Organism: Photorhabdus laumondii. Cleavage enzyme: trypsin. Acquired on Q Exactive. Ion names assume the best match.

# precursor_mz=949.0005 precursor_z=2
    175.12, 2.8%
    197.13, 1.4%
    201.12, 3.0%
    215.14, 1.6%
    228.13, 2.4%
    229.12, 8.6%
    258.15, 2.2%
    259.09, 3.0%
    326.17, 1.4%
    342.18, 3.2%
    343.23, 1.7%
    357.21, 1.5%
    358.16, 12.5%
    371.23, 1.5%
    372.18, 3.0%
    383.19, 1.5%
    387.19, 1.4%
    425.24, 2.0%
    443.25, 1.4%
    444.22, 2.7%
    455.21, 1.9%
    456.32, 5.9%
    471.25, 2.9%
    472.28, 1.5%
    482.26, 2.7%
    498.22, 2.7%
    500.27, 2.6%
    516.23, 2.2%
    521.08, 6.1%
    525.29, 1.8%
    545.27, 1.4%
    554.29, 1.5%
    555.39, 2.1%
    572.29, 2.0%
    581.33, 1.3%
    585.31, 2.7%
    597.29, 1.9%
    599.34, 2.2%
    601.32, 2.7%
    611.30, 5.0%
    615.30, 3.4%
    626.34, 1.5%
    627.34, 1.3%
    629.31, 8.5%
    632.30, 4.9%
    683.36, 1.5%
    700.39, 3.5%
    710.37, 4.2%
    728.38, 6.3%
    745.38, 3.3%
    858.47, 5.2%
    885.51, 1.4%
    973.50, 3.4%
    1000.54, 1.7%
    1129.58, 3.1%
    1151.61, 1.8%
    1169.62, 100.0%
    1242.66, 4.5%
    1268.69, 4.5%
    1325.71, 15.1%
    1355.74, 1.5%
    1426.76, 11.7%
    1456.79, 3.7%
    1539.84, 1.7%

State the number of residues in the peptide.
The peptide is 18 residues long.

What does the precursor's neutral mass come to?
1895.986 Da, found by subtracting 1.00728 from the m/z and multiplying the difference by 2.

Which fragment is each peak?
y1 +R 175.12; y4 +GPD 444.22; y5 +T 545.27; y6 +S 632.30; y7 +I 745.38; y8 +I 858.47; y9 +D 973.50; y11 +PV 1169.62; y11++ 585.31; y12 +V 1268.69; y13 +G 1325.71; y14 +T 1426.76; y15 +L 1539.84; b2 +VE 229.12; b3 +E 358.16; b4 +L 471.25; b5 +T 572.29; b6 +G 629.31; b7 +V 728.38; y11-H2O 1151.61; b5-H2O 554.29; b6-H2O 611.30; b7-H2O 710.37; a2 201.12; a4 443.25; a6 601.32; a7 700.39; int(VP) 197.13; int(LT) 215.14; int(TGV) 258.15; int(EE) 259.09; int(LTGV) 371.23; int(EEL) 372.18; int(PVDI) 425.24

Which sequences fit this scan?
VEELTGVPVDIISTGPDR (confidence 99%)
Likely interfering peptide: LNNVTILEDGSADVPVLK [z=2] - b2 228.13; b3 342.18; y4 456.32; y5 555.39; y9 885.51; y10 1000.54; y11 1129.58; y12 1242.66; y13 1355.74; y14 1456.79